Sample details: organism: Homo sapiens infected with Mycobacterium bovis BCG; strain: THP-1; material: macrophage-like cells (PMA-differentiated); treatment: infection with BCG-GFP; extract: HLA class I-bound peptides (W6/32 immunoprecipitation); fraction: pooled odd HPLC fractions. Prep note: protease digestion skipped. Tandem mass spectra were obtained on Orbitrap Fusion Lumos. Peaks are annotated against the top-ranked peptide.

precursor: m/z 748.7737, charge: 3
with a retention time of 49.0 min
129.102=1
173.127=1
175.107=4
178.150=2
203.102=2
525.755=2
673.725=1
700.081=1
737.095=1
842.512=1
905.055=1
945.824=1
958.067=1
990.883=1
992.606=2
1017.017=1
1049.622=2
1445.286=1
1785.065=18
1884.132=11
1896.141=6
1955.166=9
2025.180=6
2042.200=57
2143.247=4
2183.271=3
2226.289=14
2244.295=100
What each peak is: y14(2+) (842.512); y15 +T (1785.065); y16 +V (1884.132); y17 +A (1955.166); y18 +S (2042.200); y19 +T (2143.247); b2 +TT (203.102); b19(2+) (1049.622); y18-NH3 (2025.180); a2 (175.107); parent (2244.295)
Match: TTSAVTVKSAIRRLKELKDQ [fairly confident, 90%]
PTMs: none; Elemental formula: C96H174N30O31; Calculated mass: 2243.2961 Da; Mass error: +1.4 ppm; Intensity explained: 83%; Cleavages seen: 7 of 19; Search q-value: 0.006; Protein match: Large ribosomal subunit protein eL43 (RPL37A, P61513); Location: 73-92; Stretches of unproven order: V7-D19